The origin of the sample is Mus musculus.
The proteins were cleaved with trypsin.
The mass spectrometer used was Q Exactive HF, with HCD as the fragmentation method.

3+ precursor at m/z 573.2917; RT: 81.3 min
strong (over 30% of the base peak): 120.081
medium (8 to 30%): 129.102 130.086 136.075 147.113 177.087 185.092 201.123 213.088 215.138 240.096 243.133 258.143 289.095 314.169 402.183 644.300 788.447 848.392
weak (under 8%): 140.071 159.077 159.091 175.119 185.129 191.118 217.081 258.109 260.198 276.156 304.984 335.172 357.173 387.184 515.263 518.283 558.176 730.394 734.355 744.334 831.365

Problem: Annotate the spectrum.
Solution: y1-H2O = 129.10, y1 = 147.11, b3 = 402.18, y1-NH3 = 130.09, b2 = 289.10, y2-H2O = 258.14, b5 = 644.30, y7 = 848.39, y4 = 518.28, y3-H2O = 387.18, b4 = 515.26, y2 = 276.16, y6 = 734.36, y7-NH3 = 831.37

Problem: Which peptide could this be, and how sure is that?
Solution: C[Carbamidomethyl]QILELLNSELEEK (confident)

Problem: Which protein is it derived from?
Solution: Coiled-coil domain-containing protein 89 (Ccdc89, Q9DA73), residues 87 to 100.

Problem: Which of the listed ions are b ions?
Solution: b2, b3, b4 and b5.

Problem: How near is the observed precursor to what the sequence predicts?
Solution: Calculation gives m/z 573.2941, hence an error of -4.1 ppm.